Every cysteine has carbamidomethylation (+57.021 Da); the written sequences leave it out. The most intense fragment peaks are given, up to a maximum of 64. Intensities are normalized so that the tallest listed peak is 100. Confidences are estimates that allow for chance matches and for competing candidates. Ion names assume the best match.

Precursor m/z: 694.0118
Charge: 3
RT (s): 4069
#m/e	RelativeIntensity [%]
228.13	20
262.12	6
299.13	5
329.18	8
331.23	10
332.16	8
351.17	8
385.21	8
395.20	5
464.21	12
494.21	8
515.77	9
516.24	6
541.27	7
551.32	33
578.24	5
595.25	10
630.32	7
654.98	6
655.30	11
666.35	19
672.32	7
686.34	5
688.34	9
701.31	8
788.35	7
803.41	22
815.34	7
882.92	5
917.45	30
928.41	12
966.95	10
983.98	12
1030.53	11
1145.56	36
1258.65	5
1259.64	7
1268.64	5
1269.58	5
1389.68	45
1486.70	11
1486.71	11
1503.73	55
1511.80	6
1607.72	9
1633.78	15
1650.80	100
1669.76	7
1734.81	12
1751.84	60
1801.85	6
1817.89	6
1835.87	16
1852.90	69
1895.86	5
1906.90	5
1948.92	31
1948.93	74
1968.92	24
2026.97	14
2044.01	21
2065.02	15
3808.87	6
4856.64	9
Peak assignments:
1650.80: y14
1852.90: y16
1751.84: y15
1503.73: y13
1389.68: y12
1145.56: y10
551.32: y5
1948.92: y17-H2O
917.45: y8
803.41: y7
228.13: b2
666.35: y6
1835.87: y16-NH3
1633.78: y14-NH3
1734.81: y15-NH3
464.21: NTTF internal
983.98: y17²⁺
1486.70: y13-NH3
1030.53: y9
331.23: y3
515.77: y9²⁺
688.34: precursor-NH3³⁺
329.18: b3
494.21: TFNM internal
1259.64: y11+i
262.12: FN internal
1258.65: y11
686.34: y12-H2O²⁺
Call: INTTFNMIDLNHDGYIAK
Match probability: 0.65
Next best: INTTFNMLDLNHDGYIAK (prob. 0.35)

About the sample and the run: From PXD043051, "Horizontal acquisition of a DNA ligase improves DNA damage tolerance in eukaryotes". Sample species: Adineta vaga. Sample details: material: whole animal soluble protein extract. Proteolysis was carried out with trypsin. Measurements were performed with timsTOF Pro as the instrument.